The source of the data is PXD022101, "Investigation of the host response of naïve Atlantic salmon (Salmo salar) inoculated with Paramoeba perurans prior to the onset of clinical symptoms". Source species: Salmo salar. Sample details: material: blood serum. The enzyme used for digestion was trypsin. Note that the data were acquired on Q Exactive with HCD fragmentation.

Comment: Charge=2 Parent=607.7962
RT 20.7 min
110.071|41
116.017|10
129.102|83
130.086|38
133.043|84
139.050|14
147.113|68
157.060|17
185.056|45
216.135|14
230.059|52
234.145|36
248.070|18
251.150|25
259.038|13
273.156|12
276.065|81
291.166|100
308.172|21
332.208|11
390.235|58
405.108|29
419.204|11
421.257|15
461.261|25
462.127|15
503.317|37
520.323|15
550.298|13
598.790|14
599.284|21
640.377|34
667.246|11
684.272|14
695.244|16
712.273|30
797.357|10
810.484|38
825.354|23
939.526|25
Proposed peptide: C[+57.0215]DEGLHLVGSK, probability 99%
Mods: carbamidomethylation on C1
Monoisotopic mass: 1213.5761 Da
Share of listed intensity explained: 82%
Backbone bonds with an ion: 9 of 10
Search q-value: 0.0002
Taxon: Salmo salar
Neutral mass: 1213.578 Da
Order not fixed by the main ion series: C1-D2
Annotated peaks: 291.166 = y3; 133.043 = a1; 129.102 = y1-H2O; 276.065 = b2; 147.113 = y1; 390.235 = y4; 110.071 = imm(H); 130.086 = y1-NH3; 810.484 = y8; 503.317 = y5; 234.145 = y2; 640.377 = y6; 712.273 = b6; 405.108 = b3; 461.261 = y9-H2O++; 251.150 = internal LH; 939.526 = y9; 825.354 = b7; 308.172 = internal GLH; 599.284 = prec-NH3++; 248.070 = a2; 462.127 = b4; 421.257 = internal GLHL; 598.790 = prec-H2O++; 216.135 = y2-H2O; 684.272 = a6; 273.156 = y3-H2O; 797.357 = a7